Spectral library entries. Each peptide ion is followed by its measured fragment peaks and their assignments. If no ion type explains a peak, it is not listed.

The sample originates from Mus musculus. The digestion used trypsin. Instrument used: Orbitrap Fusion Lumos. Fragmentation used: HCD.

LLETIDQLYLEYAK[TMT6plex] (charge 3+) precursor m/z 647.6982
136.076	981	Imm-Y
187.144	39	internal-TI-CO
199.181	294	a(2)
213.087	46	internal-ET-H2O
215.139	93	internal-TI
227.175	176	b(2)
229.118	32	internal-ID
230.170	281	whole tag
231.097	29	internal-ET
242.150	38	internal-QL
243.134	121	internal-LE
244.093	140	internal-DQ
249.160	134	internal-LY-CO
277.155	96	internal-LY
312.156	47	internal-TID-H2O
326.171	108	internal-LET-H2O
330.166	39	internal-TID
344.182	69	internal-LET
356.218	45	b(3)
357.177	195	internal-IDQ
376.276	783	y(1)
406.198	29	internal-YLE
439.256	111	b(4)-H2O
447.313	999	y(2)
457.266	80	b(4)
458.225	37	internal-TIDQ
459.209	39	internal-ETID
470.261	73	internal-IDQL
520.240	28	internal-DQLY
552.340	59	b(5)-H2O
569.258	37	internal-YLEY
570.352	34	b(5)
610.377	705	y(3)
685.378	38	b(6)
721.409	109	y(4)-H2O
739.419	413	y(4)
795.425	86	b(7)-H2O
796.427	88	b(7)-H2O M+1
813.435	79	b(7)
852.503	214	y(5)
908.508	47	b(8)-H2O
926.518	57	b(8)
1015.566	88	y(6)
1016.569	108	y(6) M+1
Chance of being right: 0.99

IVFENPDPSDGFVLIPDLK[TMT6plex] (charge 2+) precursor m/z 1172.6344
120.081	144	Imm-F
167.081	18	internal-PS-H2O
185.092	42	internal-PS
185.165	101	a(2)
211.144	18	internal-IP
212.103	18	internal-NP
213.087	61	internal-PD
213.160	114	b(2)
219.149	24	internal-VF-CO
226.082	28	internal-EN-H2O
230.170	98	whole tag
244.093	23	internal-EN
247.144	40	internal-VF
249.123	61	internal-FE-CO
277.118	113	internal-FE
282.108	27	internal-DPS-H2O
300.119	95	internal-DPS
304.166	43	internal-GFV
320.124	29	internal-DGF
327.130	35	internal-NPD
357.141	30	internal-PSDG
360.229	33	b(3)
376.188	20	internal-VFE
376.276	172	y(1)
391.161	99	internal-FEN
397.171	24	internal-PDPS
417.250	23	internal-GFVL
419.193	21	internal-DGFV
489.360	410	y(2)
504.209	101	internal-PSDGF
512.200	23	internal-PDPSD
603.278	92	internal-PSDGFV
604.388	43	y(3)
683.430	20	y(4)-H2O
701.440	999	y(4)
814.524	145	y(5)
927.609	144	y(6)
1026.677	58	y(7)
1230.767	32	y(9)
1529.876	27	y(12)
1530.881	34	y(12) M+1
Chance of being right: 0.99

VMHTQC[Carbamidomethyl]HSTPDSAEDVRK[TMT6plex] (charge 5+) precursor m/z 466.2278
203.121	114	a(2)
213.087	113	internal-PD
230.170	232	whole tag
239.114	29	internal-HT
266.692	51	y(2) 2+
269.107	109	internal-MH
282.109	51	internal-PDS-H2O
298.097	30	internal-C[Carbamidomethyl]H
300.119	30	internal-PDS
307.713	34	y(3)-NH3 2+
316.226	999	y(3) 2+
368.175	94	b(3)
373.740	161	y(4) 2+
376.276	199	y(1)
429.256	86	y(5)-H2O 2+
438.261	364	y(5) 2+
447.689	79	b(7) 2+
473.780	254	y(6) 2+
482.200	89	b(8)-H2O 2+
491.205	70	b(8) 2+
508.290	51	y(7)-H2O 2+
515.350	113	y(2)-NH3
517.296	366	y(7) 2+
527.203	46	internal-HTQC[Carbamidomethyl]
532.723	122	b(9)-H2O 2+
541.729	43	b(9) 2+
565.804	50	y(8)-H2O 2+
574.809	97	y(8) 2+
614.330	59	y(9)-H2O 2+
614.419	31	y(3)-NH3
614.831	61	y(9)-H2O 2+ M+1
623.335	52	y(9) 2+
729.446	45	y(4)-NH3
757.311	62	b(6)
1064.432	28	b(9)-H2O
Chance of being right: 0.99

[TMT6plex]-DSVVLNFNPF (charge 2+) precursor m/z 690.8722
120.081	369	Imm-F
187.107	27	internal-SV
228.134	44	internal-LN
230.170	180	whole tag
234.123	40	internal-NF-CO
262.119	30	internal-NF
263.139	804	y(2)
345.197	125	b(1)
404.234	38	a(2)
432.229	221	b(2)
503.303	194	a(3)
513.286	53	b(3)-H2O
531.298	715	b(3)
602.371	116	a(4)
630.366	999	b(4)
715.454	49	a(5)
743.450	571	b(5)
829.498	79	a(6)
857.492	686	b(6)
976.566	89	a(7)
1004.560	151	b(7)
1090.608	38	a(8)
1101.579	37	b(8)-NH3
1118.603	99	b(8)
Chance of being right: 0.99

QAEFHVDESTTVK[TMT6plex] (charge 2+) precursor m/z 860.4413
120.081	110	Imm-F
172.108	33	a(2)
182.092	79	b(2)-H2O
183.076	46	b(2)-NH3
200.103	114	b(2)
209.140	156	internal-HV-CO
230.170	207	whole tag
237.135	117	internal-HV
257.140	84	internal-FH-CO
285.135	176	internal-FH
311.135	124	b(3)-H2O
312.119	77	b(3)-NH3
329.146	187	b(3)
352.162	72	internal-HVD
376.276	523	y(1)
384.204	50	internal-FHV
396.167	41	internal-EFH-H2O
414.178	111	internal-EFH
458.204	113	b(4)-H2O
475.345	217	y(2)
476.215	33	b(4)
481.205	48	internal-HVDE
499.231	38	internal-FHVD
576.393	219	y(3)
585.279	91	a(5)
595.263	115	b(5)-H2O
596.247	340	b(5)-NH3
613.273	124	b(5)
622.838	134	y(9) 2+
677.440	186	y(4)
684.347	34	a(6)
694.332	39	b(6)-H2O
695.316	63	b(6)-NH3
712.342	44	b(6)
746.462	34	y(5)-H2O
764.472	358	y(5)
809.359	66	b(7)-H2O
810.343	114	b(7)-NH3
851.436	97	p-H2O 2+
875.504	93	y(6)-H2O
893.515	365	y(6)
939.385	55	b(8)-NH3
990.531	87	y(7)-H2O
1008.542	999	y(7)
1089.599	52	y(8)-H2O
1107.610	665	y(8)
1244.669	200	y(9)
1391.738	44	y(10)
Chance of being right: 0.99